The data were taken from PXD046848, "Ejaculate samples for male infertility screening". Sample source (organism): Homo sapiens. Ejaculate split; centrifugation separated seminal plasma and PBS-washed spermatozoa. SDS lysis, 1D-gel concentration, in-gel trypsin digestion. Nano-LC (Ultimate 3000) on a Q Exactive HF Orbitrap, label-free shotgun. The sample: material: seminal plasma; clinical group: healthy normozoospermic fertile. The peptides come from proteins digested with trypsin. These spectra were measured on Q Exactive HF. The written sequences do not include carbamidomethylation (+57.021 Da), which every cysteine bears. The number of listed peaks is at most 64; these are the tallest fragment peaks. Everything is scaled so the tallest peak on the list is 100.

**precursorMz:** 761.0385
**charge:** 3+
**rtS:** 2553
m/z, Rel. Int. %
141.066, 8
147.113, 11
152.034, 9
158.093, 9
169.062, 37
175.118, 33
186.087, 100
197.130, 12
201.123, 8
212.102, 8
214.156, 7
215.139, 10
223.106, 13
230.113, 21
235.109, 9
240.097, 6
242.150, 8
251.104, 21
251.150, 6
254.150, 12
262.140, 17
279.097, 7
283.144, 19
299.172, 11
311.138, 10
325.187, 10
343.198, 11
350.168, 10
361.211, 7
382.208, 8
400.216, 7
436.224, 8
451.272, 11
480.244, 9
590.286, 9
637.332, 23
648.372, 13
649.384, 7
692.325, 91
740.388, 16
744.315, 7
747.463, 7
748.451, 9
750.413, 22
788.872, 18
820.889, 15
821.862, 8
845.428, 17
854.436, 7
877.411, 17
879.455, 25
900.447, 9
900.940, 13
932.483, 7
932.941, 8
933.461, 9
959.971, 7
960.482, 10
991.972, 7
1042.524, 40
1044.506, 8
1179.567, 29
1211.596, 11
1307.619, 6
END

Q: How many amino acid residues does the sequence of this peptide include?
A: 19 amino acid residues.

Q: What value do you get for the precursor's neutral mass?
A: 2280.094 Da [(m/z − 1.00728) × 3].

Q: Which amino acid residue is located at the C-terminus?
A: R (arginine).

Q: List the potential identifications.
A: {"GQLTQLGM(ox)EQHYELGEYIR": 0.99}

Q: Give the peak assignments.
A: 158.093 -> a2 | 169.062 -> b2-NH3 | 175.118 -> y1 | 186.087 -> b2 | 197.130 -> internal-LT-H2O | 212.102 -> internal-TQ-H2O | 214.156 -> internal-QL-CO | 215.139 -> internal-LT | 230.113 -> internal-TQ | 242.150 -> internal-QL | 299.172 -> b3 | 325.187 -> internal-QLT-H2O | 343.198 -> internal-QLT | 382.208 -> b4-H2O | 400.216 -> b4 | 451.272 -> y3 | 590.286 -> y9^2 | 637.332 -> y5 | 750.413 -> y6 | 845.428 -> b8 | 877.411 -> y14^2 | 879.455 -> y7 | 932.941 -> y15-NH3^2 | 959.971 -> y16-CH4SO^2 | 991.972 -> y16^2 | 1042.524 -> y8 | 1179.567 -> y9 | 1307.619 -> y10

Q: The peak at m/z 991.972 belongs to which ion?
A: The peak at m/z 991.972 is y16^2: the last 16 residues (TQLGMEQHYELGEYIR), charge 2+.

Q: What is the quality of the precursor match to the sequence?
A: We calculate m/z 761.0354, so the error is +4.0 ppm.